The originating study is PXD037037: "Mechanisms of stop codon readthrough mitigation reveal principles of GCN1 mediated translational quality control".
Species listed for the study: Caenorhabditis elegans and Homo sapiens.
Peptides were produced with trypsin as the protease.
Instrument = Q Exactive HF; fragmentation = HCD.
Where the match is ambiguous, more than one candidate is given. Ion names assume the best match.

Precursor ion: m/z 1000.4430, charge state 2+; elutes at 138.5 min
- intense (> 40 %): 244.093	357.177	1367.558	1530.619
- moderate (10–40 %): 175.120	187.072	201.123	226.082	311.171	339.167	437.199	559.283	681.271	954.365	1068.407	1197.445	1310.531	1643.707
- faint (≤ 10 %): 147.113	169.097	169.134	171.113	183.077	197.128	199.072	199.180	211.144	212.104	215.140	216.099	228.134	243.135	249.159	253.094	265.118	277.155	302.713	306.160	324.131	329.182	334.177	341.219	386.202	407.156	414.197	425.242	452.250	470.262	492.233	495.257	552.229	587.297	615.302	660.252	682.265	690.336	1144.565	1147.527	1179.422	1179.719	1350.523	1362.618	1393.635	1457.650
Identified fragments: 175.120 = y1 +R | 306.160 = y2 +M | 437.199 = y3 +M | 552.229 = y4 +D | 681.271 = y5 +E | 954.365 = y8 +GTD | 1068.407 = y9 +N | 1197.445 = y10 +E | 1310.531 = y11 +L | 1367.558 = y12 +G | 1530.619 = y13 +Y | 1643.707 = y14 +L | 244.093 = b2 +EN | 357.177 = b3 +I | 470.262 = b4 +L | 1350.523 = y12-NH3 | 226.082 = b2-H2O | 339.167 = b3-H2O | 452.250 = b4-H2O | 216.099 = a2 | 329.182 = a3 | 171.113 = int. GL | 215.140 = int. LE-CO | 228.134 = int. NI | 243.135 = int. LE | 249.159 = int. LY-CO | 277.155 = int. LY | 334.177 = int. LYG | 341.219 = int. NIL | 414.197 = int. GLEN
Match: ENILYGLENGTDEDMMR
Chance of being right: 99%
Elemental formula: C82H130N22O32S2
Calculated monoisotopic mass: 1998.8663 Da
Matched intensity: 70%
Protein match: HAlF transporter (PGP related) (haf-7, Q9U275)
Protein's organism: Caenorhabditis elegans
Neutral mass: 1998.871 Da